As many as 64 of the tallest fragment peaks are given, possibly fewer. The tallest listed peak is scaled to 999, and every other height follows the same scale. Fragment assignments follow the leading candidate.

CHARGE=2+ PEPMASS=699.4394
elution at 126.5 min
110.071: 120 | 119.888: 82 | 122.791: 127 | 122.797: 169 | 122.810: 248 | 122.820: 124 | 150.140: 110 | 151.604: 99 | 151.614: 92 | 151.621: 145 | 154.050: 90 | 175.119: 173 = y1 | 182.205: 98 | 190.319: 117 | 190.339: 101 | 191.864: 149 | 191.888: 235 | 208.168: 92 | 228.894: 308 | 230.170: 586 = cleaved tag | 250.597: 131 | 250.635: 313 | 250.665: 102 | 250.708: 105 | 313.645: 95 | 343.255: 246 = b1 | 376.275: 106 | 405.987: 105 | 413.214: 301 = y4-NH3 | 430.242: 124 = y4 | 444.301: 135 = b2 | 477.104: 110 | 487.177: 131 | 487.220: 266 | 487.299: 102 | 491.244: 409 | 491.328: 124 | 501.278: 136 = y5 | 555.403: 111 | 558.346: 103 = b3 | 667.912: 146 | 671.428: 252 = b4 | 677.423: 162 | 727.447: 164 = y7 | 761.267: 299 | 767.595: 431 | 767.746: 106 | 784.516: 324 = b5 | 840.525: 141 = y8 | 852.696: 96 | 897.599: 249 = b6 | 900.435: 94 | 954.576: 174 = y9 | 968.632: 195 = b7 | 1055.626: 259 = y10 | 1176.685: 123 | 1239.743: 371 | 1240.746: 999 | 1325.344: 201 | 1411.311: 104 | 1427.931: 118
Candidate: (+229.16)-LTNLLLAPGTR (confident, 99%)
PTMs: a TMT 6/10/11-plex tag on the N-terminus
Chemical formula: C60[13C]4H113N16[15N]O17
Error: +2.7 ppm
Matched intensity: 31%
Bonds covered: 8 of 10
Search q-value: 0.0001
Residues the ladder does not order: P8-T10

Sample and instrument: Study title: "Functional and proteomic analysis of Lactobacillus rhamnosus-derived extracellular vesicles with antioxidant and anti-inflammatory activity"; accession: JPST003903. The origin of the sample is Lacticaseibacillus rhamnosus. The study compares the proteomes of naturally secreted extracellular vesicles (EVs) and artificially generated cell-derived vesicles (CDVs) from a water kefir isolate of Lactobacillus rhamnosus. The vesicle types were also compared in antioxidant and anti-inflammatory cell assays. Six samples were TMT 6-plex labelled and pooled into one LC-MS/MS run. Conditions of this sample: strain: BS-Pro-8 (KCTC 15876BP); material: bacterial vesicles (extracellular vesicles and cell-derived vesicles, pooled); method: TMT 6-plex, nano-LC C18, Orbitrap Exploris 480; tmt channels: extracellular vesicles and cell-derived vesicles. Proteins were cut into peptides with trypsin. Fragmented by HCD.